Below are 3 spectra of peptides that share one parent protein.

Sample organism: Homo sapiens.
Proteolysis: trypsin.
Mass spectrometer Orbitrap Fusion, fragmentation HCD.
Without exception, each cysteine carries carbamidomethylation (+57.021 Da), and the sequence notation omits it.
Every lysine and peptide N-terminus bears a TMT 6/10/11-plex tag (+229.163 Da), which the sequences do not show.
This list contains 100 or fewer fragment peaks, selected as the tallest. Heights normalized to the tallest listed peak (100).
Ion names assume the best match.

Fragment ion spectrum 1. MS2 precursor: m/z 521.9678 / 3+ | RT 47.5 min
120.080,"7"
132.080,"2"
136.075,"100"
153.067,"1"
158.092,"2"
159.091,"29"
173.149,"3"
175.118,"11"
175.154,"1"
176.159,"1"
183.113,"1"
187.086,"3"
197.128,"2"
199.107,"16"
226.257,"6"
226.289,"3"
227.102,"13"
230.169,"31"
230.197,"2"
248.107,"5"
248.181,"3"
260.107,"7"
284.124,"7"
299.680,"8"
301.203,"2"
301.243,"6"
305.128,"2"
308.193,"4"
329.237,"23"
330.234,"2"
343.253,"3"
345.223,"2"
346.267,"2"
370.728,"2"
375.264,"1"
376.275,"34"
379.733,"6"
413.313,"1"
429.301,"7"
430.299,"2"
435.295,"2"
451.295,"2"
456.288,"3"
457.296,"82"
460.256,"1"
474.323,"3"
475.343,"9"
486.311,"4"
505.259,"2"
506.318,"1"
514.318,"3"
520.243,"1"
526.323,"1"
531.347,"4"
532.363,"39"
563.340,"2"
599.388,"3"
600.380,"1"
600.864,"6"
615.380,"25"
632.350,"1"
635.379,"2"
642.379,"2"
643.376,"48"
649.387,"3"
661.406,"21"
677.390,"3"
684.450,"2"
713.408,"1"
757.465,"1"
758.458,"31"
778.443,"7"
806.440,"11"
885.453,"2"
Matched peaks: y1 +K 376.275; y2 +V 475.343; y3 +G 532.363; y4 +E 661.406; y5 +P 758.458; y5++ 379.733; b1 +V 329.237; b2 +Q 457.296; b3 +W 643.376; b4 +Y 806.440; y5-H2O++ 370.728; a1 301.243; a2 429.301; a3 615.380; a4 778.443; PE-CO internal 199.107; PE internal 227.102; PEG internal 284.124; imm. Y 136.075; imm. W 159.091; tag ion 230.169
Suggested sequence: VQWYPEGVK (confident)

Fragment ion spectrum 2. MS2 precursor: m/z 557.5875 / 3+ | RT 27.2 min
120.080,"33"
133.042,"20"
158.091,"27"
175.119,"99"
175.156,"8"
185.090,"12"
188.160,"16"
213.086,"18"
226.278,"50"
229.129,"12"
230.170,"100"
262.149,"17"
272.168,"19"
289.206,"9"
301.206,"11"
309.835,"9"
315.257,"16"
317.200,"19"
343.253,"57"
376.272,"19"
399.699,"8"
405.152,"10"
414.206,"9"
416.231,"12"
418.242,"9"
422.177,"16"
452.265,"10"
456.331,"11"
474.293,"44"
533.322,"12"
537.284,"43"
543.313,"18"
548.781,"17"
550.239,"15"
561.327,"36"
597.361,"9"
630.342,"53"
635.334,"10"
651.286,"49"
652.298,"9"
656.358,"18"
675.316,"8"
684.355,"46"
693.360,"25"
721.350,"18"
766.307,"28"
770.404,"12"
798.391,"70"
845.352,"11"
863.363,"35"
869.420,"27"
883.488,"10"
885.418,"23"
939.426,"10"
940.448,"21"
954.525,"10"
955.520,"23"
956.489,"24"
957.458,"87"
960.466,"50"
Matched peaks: y1 +R 175.119; y2 +S 262.149; y3 +C 422.177; y4 +Q 550.239; y5 +T 651.286; y6 +D 766.307; y7 +P 863.363; b1 +I 343.253; b2 +M 474.293; b3 +S 561.327; b4 +C 721.350; y1-NH3 158.091; y3-NH3 405.152; y7-H2O 845.352; b3-H2O 543.313; a1 315.257; a3 533.322; a4 693.360; imm. C(cam) 133.042; tag ion 230.170
Suggested sequence: IMSCSPDTQCSR (confident)

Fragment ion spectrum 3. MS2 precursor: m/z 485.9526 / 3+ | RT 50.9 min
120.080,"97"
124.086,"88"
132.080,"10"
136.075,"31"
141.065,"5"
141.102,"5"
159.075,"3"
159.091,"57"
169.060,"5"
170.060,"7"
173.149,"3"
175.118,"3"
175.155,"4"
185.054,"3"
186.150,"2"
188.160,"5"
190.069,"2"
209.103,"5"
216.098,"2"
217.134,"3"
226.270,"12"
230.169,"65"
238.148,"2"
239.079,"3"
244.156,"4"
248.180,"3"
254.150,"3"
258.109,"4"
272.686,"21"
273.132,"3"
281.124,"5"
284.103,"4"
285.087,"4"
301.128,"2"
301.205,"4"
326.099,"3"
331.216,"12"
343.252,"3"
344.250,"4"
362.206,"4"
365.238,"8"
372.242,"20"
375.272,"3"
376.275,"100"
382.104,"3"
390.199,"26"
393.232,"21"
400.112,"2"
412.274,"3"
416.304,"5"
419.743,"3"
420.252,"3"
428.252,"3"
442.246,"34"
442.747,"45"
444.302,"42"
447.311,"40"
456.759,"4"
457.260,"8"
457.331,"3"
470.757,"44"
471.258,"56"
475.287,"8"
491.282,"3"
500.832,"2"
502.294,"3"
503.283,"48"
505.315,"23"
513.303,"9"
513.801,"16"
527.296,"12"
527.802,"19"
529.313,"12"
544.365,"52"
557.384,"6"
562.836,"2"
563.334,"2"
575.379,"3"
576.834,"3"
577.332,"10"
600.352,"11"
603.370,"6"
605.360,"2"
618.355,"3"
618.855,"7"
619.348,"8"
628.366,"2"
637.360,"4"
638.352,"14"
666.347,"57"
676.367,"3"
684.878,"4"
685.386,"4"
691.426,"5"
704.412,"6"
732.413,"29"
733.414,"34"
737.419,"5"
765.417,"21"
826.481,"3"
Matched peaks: y1 +K 376.275; y2 +A 447.311; y3 +P 544.365; y3++ 272.686; y4 +F 691.426; b1 +C 390.199; b2 +L 503.283; b3 +Y 666.347; b4 +V 765.417; a1 362.206; a2 475.287; a3 638.352; a4 737.419; imm. F 120.080; imm. Y 136.075; tag ion 230.169
Suggested sequence: CLYVFPAK (confident)

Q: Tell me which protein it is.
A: (E3-independent) E2 ubiquitin-conjugating enzyme (UBE2O, Q9C0C9).

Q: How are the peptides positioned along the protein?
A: VQWYPEGVK (124-132), CLYVFPAK (353-360), IMSCSPDTQCSR (397-408).

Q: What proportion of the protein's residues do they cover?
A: The protein has 1292 residues and they cover 29 of them (2%).